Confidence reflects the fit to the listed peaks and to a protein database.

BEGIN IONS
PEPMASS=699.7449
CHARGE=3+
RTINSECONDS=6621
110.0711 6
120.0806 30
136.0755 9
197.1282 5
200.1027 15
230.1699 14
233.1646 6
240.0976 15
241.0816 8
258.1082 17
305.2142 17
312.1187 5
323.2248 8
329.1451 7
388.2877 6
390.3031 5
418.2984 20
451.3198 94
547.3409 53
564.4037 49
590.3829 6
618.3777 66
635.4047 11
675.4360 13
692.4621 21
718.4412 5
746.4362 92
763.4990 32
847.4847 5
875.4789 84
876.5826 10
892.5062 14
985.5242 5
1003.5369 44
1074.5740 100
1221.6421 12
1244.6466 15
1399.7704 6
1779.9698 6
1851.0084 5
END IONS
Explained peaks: y1 451.32, y2 564.40, y3 692.46, y4 763.50, y5 876.58, b1 418.30, b2 547.34, b3 618.38, b4 746.44, b5 875.48, b6 1003.54, b7 1074.57, b8 1221.64, y3-NH3 675.44, b6-H2O 985.52, a1 390.30, a3 590.38, a4 718.44, a5 847.48, internal AQ 200.10, internal QE-H2O 240.10, internal QE 258.11, internal EAQ 329.15, Imm-F 120.08, cleaved tag 305.21
Interpretation: [+304.2071]-LEAQEQAFLAQLK[+304.2071] (0.99)
Share of listed intensity explained: 87%
From protein: G patch domain-containing protein 4 (Gpatch4, Q3TFK5)

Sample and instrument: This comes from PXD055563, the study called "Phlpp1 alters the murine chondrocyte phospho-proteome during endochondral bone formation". Sample origin: Mus musculus. Conditions of this sample: material: chondrocytes; extract: total protein (unenriched); fraction: 07. Protease for the digest: trypsin. The measurements were made on Orbitrap Fusion Lumos.